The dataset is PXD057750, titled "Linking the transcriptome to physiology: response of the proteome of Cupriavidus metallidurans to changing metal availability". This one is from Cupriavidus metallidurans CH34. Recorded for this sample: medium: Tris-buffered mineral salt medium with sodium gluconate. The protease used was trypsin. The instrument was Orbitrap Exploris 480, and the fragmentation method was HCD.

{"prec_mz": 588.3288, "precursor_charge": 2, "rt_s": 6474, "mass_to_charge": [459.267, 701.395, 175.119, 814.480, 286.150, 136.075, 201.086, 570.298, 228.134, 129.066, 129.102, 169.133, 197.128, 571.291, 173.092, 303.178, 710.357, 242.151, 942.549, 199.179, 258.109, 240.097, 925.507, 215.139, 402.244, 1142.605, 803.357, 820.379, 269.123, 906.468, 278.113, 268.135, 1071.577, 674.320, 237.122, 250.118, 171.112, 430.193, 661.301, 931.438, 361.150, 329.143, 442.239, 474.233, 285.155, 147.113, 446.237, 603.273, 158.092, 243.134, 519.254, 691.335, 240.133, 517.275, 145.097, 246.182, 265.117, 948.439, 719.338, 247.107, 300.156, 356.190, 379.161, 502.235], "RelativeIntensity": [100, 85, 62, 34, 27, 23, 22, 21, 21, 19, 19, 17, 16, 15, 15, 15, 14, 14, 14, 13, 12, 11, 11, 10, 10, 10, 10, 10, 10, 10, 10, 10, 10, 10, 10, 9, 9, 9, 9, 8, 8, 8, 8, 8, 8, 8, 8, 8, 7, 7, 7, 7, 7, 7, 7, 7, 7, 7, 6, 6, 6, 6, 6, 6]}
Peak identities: 129.102 -> y1-H2O; 147.113 -> y1; 171.112 -> b2; 246.182 -> y2; 710.357 -> y6; 906.468 -> y8
Suggested sequence: LGVPVFMADVK, 0.90
Intensity explained: 7%
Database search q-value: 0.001
Protein's organism: Cupriavidus metallidurans
Order taken from the database: L1-G2, P4-V5, F6-D9